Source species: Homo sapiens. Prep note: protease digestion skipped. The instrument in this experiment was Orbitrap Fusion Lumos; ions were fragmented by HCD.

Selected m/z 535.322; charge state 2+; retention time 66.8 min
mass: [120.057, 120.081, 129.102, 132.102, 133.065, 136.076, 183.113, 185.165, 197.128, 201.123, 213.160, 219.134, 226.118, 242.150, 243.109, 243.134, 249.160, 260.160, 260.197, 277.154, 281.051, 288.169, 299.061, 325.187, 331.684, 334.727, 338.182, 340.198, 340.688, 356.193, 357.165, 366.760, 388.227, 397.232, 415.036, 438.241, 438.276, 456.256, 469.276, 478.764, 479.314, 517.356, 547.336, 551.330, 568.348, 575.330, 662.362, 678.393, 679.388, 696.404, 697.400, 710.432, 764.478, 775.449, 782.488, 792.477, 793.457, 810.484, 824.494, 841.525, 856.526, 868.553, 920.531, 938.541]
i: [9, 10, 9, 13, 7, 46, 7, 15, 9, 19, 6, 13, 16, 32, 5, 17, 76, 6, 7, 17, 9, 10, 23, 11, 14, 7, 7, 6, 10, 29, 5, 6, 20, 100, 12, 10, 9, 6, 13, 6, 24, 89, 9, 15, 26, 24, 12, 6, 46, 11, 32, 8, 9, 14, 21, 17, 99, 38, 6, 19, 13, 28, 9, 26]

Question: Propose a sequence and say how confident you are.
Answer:
* EVARIQLQI (confident)

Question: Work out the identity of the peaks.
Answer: 132.102: y1, 260.160: y2, 841.525: y7, 456.256: b4, 697.400: b6, 810.484: b7, 938.541: b8, 242.150: y2-H2O, 243.134: y2-NH3, 824.494: y7-NH3, 551.330: b5-H2O, 679.388: b6-H2O, 340.198: b6-H2O++, 340.688: b6-NH3++, 792.477: b7-H2O, 793.457: b7-NH3, 397.232: b7-NH3++, 920.531: b8-H2O, 201.123: a2, 782.488: a7
Apparently also in the isolation window: IYPQVLHSL [z=2] - 219.134: y2, 277.154: b2, 356.193: y3, 469.276: y4, 568.348: y5, 696.404: y6